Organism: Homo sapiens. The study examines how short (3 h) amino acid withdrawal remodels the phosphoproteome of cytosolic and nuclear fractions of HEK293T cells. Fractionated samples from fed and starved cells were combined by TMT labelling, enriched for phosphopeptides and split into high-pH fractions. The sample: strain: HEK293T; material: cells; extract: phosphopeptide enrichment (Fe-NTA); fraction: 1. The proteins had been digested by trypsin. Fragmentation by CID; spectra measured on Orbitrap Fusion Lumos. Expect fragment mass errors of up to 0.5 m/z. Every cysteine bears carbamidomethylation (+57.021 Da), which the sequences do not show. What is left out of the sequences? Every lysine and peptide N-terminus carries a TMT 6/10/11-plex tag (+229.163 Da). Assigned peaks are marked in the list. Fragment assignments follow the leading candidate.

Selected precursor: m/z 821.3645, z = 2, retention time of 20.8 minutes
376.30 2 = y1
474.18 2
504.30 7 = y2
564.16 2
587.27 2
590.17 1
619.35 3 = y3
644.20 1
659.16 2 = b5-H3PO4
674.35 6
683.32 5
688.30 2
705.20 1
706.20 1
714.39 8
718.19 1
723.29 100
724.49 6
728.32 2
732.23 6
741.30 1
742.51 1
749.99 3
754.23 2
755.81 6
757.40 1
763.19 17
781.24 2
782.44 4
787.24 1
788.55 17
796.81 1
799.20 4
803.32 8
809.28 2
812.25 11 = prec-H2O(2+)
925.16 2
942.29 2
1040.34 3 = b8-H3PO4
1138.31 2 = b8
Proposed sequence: SGSES[+79.9663]S[+79.9663]VDQK (moderate) / SGS[+79.9663]ESS[+79.9663]VDQK (very low) / S[+79.9663]GSESS[+79.9663]VDQK (very low)
Too few site-determining ions to place the modification firmly.
Protein: Serine/arginine repetitive matrix protein 2 (SRRM2, Q9UQ35)
Observed mass: 1640.714 Da